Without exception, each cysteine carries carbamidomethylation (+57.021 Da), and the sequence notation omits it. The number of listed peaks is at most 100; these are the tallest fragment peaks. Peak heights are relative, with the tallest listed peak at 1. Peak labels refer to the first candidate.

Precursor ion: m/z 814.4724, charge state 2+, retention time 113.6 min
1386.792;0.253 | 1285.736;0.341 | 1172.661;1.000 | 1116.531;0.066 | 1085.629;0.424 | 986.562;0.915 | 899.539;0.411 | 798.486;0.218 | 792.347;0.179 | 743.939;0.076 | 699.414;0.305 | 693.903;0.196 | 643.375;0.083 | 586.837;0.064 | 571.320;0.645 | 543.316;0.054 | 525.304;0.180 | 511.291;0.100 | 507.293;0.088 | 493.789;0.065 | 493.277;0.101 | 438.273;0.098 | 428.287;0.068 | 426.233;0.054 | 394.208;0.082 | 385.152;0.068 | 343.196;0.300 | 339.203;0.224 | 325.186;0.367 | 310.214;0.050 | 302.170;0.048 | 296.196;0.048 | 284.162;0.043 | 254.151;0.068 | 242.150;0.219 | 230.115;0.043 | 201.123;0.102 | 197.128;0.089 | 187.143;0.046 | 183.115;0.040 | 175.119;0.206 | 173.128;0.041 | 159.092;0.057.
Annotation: 1172.661 = y11, 986.562 = y9, 571.320 = y5, 1085.629 = y10, 899.539 = y8, 325.186 = b4-H2O, 1285.736 = y12, 699.414 = y6, 343.196 = b4, 1386.792 = y13, 242.150 = b3, 798.486 = y7, 175.119 = y1, 693.903 = y13++, 525.304 = b6-H2O, 201.123 = int. VT, 438.273 = b5-H2O, 643.375 = y12++, 493.789 = y9++, 586.837 = y11++, 543.316 = b6, 302.170 = int. TLS, 284.162 = int. TLS-H2O, 173.128 = int. VT-CO, 183.115 = int. VT-H2O
Peptide: AAVTLSVSTVKPLGER, probability 99%
PTMs: none | Elemental formula: C71H126N20O23 | Theoretical neutral mass: 1626.9305 Da | Matched intensity: 81% | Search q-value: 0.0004 | Neutral mass: 1626.930 Da | Order not shown by the fragments: A1-V3, P12-E15

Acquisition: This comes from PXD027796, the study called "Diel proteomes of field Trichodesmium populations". Sample conditions: organism: Trichodesmium; material: colonies of mixed morphology; setting: open ocean surface, subtropical Atlantic; extract: SDS protein extract, tryptic digest. Peptides were produced with trypsin as the protease. Mass spectrometer: Q Exactive HF.